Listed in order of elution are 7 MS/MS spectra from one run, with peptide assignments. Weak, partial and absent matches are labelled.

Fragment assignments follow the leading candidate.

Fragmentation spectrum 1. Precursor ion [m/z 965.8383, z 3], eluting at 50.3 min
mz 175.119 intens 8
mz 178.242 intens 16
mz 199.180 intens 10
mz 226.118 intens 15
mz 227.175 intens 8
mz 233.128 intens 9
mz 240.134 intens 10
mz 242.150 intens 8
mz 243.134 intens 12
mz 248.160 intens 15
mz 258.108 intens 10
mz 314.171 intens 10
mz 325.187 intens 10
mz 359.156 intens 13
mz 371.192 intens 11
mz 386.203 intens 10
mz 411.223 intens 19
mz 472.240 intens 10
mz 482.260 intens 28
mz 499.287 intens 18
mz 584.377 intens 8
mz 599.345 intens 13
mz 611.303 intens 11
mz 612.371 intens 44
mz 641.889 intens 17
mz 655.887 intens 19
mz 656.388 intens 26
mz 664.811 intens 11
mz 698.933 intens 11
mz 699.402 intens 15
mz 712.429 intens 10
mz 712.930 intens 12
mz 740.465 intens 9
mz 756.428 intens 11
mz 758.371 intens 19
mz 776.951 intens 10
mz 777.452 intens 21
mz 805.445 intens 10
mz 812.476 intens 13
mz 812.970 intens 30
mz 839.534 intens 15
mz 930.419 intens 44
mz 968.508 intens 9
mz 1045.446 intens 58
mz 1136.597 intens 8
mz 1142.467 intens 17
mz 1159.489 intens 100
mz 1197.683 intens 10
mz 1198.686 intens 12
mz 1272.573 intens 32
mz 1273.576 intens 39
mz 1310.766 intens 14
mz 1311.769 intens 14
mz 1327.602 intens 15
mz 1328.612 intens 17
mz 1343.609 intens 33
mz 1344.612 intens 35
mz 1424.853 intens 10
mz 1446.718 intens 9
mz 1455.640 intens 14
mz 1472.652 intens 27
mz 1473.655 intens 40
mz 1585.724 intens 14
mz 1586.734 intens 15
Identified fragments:
y2 +TK: 248.160
y3 +Y: 411.223
y4 +A: 482.260
y5 +E: 611.303
y6 +F: 758.371
y8 +GD: 930.419
y9 +N[Deamidated]: 1045.446
y10 +N: 1159.489
y11 +I: 1272.573
y12 +A: 1343.609
y13 +E: 1472.652
y14 +I: 1585.724
b3 +KQE: 386.203
b4 +I: 499.287
b5 +I: 612.371
b6 +K: 740.465
b7 +V: 839.534
b10 +TEQ: 1197.683
b10++: 599.345
b11 +L: 1310.766
b11++: 655.887
b12++ +I: 712.429
b13++ +E: 776.951
b14++ +A: 812.476
y10-NH3: 1142.467
b2-NH3: 240.134
a5: 584.377
int. II-CO: 199.180
int. II: 227.175
int. QL: 242.150
int. EI: 243.134
int. QE: 258.108
int. IEA: 314.171
int. TEQ: 359.156
int. QEI: 371.192
int. TEQL: 472.240
b11++ isotope: 656.388
b12++ isotope: 712.930
b10 isotope: 1198.686
y11 isotope: 1273.576
b11 isotope: 1311.769
y12 isotope: 1344.612
y13 isotope: 1473.655
y14 isotope: 1586.734
Sequence: KQEIIKVTEQLIEAINN[Deamidated]GDFEAYTK
Confidence: 99%
Could also be: n/a
Mass error: +0.6 ppm
Residues whose order the peaks leave open: K1-E3, T8-Q10, G18-D19, T24-K25

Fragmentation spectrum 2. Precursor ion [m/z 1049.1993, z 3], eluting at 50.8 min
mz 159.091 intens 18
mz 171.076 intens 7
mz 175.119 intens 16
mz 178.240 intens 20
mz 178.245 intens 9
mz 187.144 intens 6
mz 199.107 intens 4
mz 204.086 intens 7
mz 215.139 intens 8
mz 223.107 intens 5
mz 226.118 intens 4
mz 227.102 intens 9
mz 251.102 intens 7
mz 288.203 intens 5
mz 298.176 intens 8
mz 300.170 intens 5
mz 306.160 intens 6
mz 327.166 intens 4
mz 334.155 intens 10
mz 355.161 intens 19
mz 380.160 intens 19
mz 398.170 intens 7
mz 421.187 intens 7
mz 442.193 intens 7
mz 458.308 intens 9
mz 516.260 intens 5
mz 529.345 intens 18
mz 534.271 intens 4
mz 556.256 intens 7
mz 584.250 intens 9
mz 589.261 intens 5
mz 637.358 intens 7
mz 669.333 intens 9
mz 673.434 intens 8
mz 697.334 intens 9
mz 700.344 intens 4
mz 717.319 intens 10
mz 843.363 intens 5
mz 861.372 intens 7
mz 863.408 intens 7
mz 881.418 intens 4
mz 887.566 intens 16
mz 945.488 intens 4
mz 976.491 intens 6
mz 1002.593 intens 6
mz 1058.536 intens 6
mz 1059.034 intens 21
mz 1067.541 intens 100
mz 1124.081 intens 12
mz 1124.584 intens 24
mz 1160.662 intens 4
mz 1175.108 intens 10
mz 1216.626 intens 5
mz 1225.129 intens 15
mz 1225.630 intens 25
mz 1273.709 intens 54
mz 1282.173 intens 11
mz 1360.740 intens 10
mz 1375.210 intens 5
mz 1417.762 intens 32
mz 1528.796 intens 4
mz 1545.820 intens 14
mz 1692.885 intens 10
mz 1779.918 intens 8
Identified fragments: none made
Sequence: unknown

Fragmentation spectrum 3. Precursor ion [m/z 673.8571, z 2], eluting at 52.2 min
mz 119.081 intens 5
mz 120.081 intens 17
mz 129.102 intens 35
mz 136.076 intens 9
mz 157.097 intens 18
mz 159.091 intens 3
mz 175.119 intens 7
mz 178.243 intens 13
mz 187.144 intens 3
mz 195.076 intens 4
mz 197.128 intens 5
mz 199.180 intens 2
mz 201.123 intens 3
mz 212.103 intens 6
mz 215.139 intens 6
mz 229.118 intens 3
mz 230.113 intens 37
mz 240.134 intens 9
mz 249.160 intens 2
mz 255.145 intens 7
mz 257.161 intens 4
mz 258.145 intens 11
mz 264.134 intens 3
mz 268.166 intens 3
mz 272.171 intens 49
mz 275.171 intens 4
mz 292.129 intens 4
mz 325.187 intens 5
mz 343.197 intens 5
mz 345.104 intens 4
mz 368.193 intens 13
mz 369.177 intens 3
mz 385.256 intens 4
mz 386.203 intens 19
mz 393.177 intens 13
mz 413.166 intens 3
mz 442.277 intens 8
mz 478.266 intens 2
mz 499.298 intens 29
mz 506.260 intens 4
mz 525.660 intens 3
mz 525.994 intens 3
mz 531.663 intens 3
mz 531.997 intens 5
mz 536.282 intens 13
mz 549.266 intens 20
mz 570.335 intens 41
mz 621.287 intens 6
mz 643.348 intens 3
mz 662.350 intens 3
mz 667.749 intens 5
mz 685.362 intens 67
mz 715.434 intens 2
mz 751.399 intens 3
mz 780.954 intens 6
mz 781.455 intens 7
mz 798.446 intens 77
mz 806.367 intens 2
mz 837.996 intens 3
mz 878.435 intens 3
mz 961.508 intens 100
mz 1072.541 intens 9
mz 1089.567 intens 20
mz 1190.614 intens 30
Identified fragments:
y1 +R: 175.119
y2 +P: 272.171
y3 +I: 385.256
y4 +G: 442.277
y5 +G: 499.298
y6 +A: 570.335
y7 +D: 685.362
y8 +L: 798.446
y9 +Y: 961.508
y10 +Q: 1089.567
y11 +T: 1190.614
b1 +[Carbamyl]-I: 157.097
b2 +T: 258.145
b3 +Q: 386.203
b4 +Y: 549.266
b5 +L: 662.350
y2-NH3: 255.145
y10-NH3: 1072.541
y10-H2O++: 536.282
b2-H2O: 240.134
b3-H2O: 368.193
b3-NH3: 369.177
a1: 129.102
int. LD-CO: 201.123
int. TQ-H2O: 212.103
int. LD: 229.118
int. TQ: 230.113
int. QY-CO: 264.134
int. GIP: 268.166
int. QY: 292.129
int. GGIP: 325.187
int. TQY: 393.177
int. TQYL: 506.260
immonium Y: 136.076
Sequence: [Carbamyl]-ITQYLDAGGIPR
Confidence: 85%
Could also be: n/a
Mass error: +0.5 ppm
Residues whose order the peaks leave open: none

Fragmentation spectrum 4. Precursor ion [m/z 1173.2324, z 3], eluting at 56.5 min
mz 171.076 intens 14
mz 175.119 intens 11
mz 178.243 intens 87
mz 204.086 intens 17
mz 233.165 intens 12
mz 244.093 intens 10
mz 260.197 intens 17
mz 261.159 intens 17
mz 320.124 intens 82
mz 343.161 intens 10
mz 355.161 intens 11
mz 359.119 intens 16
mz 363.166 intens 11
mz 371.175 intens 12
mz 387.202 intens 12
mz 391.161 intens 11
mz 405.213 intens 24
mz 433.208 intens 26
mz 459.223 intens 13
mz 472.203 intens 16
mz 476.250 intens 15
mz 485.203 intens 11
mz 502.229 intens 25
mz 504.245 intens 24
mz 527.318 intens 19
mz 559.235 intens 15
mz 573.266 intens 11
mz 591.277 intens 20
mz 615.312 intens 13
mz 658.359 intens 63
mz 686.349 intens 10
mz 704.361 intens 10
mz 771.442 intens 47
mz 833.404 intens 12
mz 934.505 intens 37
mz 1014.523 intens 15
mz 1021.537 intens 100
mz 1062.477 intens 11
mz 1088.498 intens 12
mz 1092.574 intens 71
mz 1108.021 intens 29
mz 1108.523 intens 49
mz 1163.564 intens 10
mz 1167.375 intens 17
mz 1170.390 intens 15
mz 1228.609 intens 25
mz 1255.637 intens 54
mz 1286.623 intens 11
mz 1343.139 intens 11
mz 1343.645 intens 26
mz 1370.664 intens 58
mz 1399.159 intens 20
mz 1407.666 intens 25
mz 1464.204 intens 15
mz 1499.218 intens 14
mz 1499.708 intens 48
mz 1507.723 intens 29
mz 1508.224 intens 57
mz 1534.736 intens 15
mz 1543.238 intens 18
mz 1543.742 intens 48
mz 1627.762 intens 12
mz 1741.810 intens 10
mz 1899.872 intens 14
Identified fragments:
y2 +IK: 260.197
y5 +N[Ammonia-loss]GI: 527.318
y6 +M: 658.359
y7 +I: 771.442
y8 +Y: 934.505
y9 +S: 1021.537
y10 +A: 1092.574
y11 +Y: 1255.637
y12 +D: 1370.664
y13 +E: 1499.708
y14 +Q: 1627.762
y15 +N: 1741.810
y17 +GT: 1899.872
y20++ +PAF: 1108.021
y22++ +IK: 1228.609
y24++ +ND: 1343.139
y25++ +E: 1407.666
y26++ +L: 1464.204
y27++ +S: 1507.723
y28++ +A: 1543.238
b3 +GDF: 320.124
b4 +L: 433.208
b5 +A: 504.245
b6 +S: 591.277
b7 +L: 704.361
b8 +E: 833.404
b10 +ND: 1062.477
y21-NH3++: 1163.564
y25-NH3++: 1399.159
y27-NH3++: 1499.218
y28-NH3++: 1534.736
b6-H2O: 573.266
b7-H2O: 686.349
b12-NH3: 1286.623
a4: 405.213
a5: 476.250
int. FL-CO: 233.165
int. EN: 244.093
int. FL: 261.159
int. NDI: 343.161
int. END: 359.119
int. LEND: 472.203
int. YASY: 485.203
y20++ isotope: 1108.523
y24++ isotope: 1343.645
y27++ isotope: 1508.224
y28++ isotope: 1543.742
Sequence: GDFLASLENDIKPAFGTNQEDYASYIMN[Ammonia-loss]GIIK
Confidence: 70%
Could also be: n/a

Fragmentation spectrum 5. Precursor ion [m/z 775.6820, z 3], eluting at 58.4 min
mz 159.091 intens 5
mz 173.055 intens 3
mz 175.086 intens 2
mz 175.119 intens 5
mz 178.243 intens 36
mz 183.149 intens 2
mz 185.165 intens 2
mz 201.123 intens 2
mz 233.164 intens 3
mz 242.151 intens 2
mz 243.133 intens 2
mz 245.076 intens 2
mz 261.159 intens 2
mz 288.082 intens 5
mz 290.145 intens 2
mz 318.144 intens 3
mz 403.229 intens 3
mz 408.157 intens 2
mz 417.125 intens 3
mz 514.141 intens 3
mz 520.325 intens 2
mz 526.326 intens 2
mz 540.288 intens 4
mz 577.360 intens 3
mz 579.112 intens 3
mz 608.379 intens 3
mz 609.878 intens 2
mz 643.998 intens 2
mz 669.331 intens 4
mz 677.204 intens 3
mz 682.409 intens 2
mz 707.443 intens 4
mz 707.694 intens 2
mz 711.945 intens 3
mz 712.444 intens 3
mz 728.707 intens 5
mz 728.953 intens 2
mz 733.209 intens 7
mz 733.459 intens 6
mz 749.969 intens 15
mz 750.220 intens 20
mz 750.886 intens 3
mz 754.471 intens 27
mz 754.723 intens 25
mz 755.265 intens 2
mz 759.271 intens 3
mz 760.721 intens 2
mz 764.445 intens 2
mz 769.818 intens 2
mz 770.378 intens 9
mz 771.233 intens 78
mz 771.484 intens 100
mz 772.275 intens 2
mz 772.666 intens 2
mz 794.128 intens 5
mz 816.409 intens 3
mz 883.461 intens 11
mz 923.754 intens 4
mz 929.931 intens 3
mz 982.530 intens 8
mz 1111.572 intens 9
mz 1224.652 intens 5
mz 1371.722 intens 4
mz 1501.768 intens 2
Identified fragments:
y1 +R: 175.119
y2 +D: 290.145
y3 +L: 403.229
y4 +H: 540.288
y5 +E: 669.331
y6 +T: 770.378
y7 +L: 883.461
y8 +V: 982.530
y9 +E: 1111.572
y10 +L: 1224.652
y11 +F: 1371.722
y12++ +E: 750.886
y13++ +M: 816.409
b2 +N[Deamidated]G: 173.055
b3 +D: 288.082
b4 +E: 417.125
b5-NH3: 514.141
b6-NH3: 677.204
Sequence: N[Deamidated]GDENYMEFLEVLTEHLDR
Confidence: 95%
Could also be: n/a
Mass error: -1.1 ppm
Residues whose order the peaks leave open: N1-G2, N5-Y6

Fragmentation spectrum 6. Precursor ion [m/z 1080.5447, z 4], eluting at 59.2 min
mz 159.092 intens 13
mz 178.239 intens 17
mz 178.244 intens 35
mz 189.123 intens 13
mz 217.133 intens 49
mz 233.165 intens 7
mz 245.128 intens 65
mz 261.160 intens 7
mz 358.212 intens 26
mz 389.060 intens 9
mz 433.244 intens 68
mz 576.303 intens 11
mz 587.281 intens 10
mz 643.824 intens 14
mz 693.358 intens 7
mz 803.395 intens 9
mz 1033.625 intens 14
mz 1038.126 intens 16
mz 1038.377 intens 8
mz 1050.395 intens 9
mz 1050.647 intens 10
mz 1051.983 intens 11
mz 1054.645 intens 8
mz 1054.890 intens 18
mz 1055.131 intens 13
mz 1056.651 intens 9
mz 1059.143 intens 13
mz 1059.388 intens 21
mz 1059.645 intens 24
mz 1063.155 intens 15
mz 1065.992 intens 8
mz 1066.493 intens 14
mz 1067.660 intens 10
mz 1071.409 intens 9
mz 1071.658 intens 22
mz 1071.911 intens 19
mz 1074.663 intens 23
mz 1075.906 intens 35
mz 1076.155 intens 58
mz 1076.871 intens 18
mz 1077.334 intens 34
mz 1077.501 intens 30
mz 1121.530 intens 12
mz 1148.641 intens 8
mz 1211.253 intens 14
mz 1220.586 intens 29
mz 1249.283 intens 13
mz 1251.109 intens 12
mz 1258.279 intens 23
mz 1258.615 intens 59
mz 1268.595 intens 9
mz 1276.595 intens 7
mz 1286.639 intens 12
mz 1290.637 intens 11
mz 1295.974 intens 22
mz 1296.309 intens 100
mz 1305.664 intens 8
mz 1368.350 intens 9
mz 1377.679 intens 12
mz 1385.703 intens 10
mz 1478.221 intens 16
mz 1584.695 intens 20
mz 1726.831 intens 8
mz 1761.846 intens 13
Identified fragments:
y2 +LG: 189.123
y4 +PF: 433.244
y21++: 1251.109
b7: 803.395
b11++: 587.281
b12 +L: 1286.639
b12++: 643.824
b13 +V: 1385.703
b13++: 693.358
b24++: 1305.664
b27++ +SEE: 1478.221
b31++: 1761.846
b32+++ +H: 1220.586
b33+++ +I: 1258.279
b34+++ +I: 1295.974
int. IPF: 358.212
immonium W: 159.092
b33+++ isotope: 1258.615
b34+++ isotope: 1296.309
Sequence: LGLKEM[Oxidation]DNAGQLVFLATEGDHLQLSEEWFYAHIIPFLG with an M+1 precursor
Confidence: 90%
Could also be: n/a
Residues whose order the peaks leave open: L1-D7, N8-Q11, F14-T17, E18-L24, S25-E27, W28-A31, P35-F36, L37-G38

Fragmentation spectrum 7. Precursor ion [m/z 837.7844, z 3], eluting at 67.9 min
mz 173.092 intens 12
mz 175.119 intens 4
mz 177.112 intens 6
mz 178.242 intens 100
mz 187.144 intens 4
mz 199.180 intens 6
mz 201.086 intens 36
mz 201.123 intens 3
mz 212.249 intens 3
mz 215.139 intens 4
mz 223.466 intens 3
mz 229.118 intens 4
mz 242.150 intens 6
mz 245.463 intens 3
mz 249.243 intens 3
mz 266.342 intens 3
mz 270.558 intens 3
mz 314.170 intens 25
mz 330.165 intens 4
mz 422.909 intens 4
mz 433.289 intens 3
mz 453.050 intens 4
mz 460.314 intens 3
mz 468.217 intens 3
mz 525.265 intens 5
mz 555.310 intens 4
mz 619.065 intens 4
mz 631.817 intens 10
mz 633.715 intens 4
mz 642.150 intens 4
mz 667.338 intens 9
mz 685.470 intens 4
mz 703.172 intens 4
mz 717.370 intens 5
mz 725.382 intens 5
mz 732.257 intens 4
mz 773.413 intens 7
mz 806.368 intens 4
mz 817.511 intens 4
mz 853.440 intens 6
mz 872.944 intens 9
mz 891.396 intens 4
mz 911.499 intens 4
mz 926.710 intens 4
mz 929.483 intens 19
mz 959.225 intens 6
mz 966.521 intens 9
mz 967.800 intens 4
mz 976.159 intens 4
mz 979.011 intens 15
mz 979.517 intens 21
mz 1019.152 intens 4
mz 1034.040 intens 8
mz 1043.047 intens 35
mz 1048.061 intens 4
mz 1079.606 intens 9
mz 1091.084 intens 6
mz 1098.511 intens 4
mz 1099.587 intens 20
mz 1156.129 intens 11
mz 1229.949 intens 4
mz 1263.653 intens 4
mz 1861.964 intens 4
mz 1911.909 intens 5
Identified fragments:
y4: 525.265
y6 +TV: 725.382
y7 +Q: 853.440
y8 +I: 966.521
y9 +L: 1079.606
y15++: 872.944
y16++ +L: 929.483
y17++ +V: 979.011
y18++ +Q: 1043.047
y19++ +L: 1099.587
y20++ +L: 1156.129
b2 +AE: 201.086
b3 +L: 314.170
b5 +LQ: 555.310
y18-H2O++: 1034.040
y19-NH3++: 1091.084
a2: 173.092
int. SL: 201.123
int. LQ: 242.150
y17++ isotope: 979.517
Sequence: AELLQVLQSLEAVLIQTVYNTK and a calcium ion in place of two protons (+37.947 Da), position not fixed by the fragments
Confidence: 90%
Could also be: n/a

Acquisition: Organism: Homo sapiens. Sample conditions: material: post mortem brain cortex. Protease used: trypsin. The instrument in this experiment was Orbitrap Fusion Lumos; ions were fragmented by HCD.